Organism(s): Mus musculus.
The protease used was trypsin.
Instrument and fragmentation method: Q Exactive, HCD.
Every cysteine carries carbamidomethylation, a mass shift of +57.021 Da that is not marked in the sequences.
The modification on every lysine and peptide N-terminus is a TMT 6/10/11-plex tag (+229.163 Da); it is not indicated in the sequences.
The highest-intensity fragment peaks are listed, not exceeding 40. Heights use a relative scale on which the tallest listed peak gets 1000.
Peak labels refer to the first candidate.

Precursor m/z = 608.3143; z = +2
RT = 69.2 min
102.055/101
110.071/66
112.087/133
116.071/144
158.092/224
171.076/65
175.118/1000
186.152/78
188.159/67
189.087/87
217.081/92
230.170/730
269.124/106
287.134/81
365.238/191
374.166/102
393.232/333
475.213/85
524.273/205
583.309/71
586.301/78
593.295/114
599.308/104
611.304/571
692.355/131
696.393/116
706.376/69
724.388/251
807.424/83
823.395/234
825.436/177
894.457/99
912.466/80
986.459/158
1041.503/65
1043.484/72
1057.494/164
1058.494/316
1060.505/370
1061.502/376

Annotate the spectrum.
y1 at 175.118; y6 at 692.355; y7 at 823.395; b1 at 393.232; b2 at 524.273; b3 at 611.304; b4 at 724.388; b5 at 825.436; b6 at 912.466; b7 at 1041.503; y1-NH3 at 158.092; y2-NH3 at 287.134; y3-NH3 at 374.166; y4-NH3 at 475.213; b3-H2O at 593.295; b4-H2O at 706.376; b5-H2O at 807.424; b6-H2O at 894.457; a1 at 365.238; a3 at 583.309; a4 at 696.393; precursor-H2O 2+ at 599.308; internal-TS-H2O at 171.076; internal-TS at 189.087; internal-SE at 217.081; imm E at 102.055; imm R-NH3 at 112.087; intact tag at 230.170

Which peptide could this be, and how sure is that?
YMSITSER, secure, 99%